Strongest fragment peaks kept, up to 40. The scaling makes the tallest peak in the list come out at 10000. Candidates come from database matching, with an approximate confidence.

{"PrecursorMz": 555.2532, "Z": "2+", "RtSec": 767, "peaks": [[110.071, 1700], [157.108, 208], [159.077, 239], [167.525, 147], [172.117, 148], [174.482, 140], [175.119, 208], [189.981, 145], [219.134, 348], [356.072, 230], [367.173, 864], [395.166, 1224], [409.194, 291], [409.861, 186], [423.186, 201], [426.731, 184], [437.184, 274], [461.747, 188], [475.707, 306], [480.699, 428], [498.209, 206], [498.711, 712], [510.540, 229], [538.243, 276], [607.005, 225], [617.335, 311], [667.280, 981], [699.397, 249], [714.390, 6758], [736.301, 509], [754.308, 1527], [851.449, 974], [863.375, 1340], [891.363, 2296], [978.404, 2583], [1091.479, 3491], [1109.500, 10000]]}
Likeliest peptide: RHDEESHSL, probability 99%
PTMs: none
Formula: C44H68N16O18
Monoisotopic mass: 1108.4897 Da
Intensity explained: 55%
Cleavages seen: 5 of 8
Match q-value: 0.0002
Precursor neutral mass: 1108.492 Da
Order not shown by the fragments: R1-D3
Fragment annotation: 1109.500 (parent) | 978.404 (b8) | 891.363 (b7) | 110.071 (H immonium) | 754.308 (b6) | 863.375 (a7) | 667.280 (b5) | 736.301 (b6-18) | 480.699 (b8-18(2+)) | 219.134 (y2) | 409.194 (b3) | 437.184 (b7-18(2+))
Probably mixed in: DAAHPTNVQR (2+), giving 175.119 (y1) | 395.166 (b4) | 617.335 (y5) | 714.390 (y6) | 851.449 (y7)

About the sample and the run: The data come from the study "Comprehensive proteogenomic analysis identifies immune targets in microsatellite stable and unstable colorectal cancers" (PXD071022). The sample was taken from Homo sapiens. Experimental condition: material: primary tumor tissue (colon); clinical group: colorectal adenocarcinoma; extract: HLA class I peptides (W6/32 immunoprecipitation). The spectra come from peptides that were not subjected to protease digestion. Acquisition instrument: Orbitrap Ascend.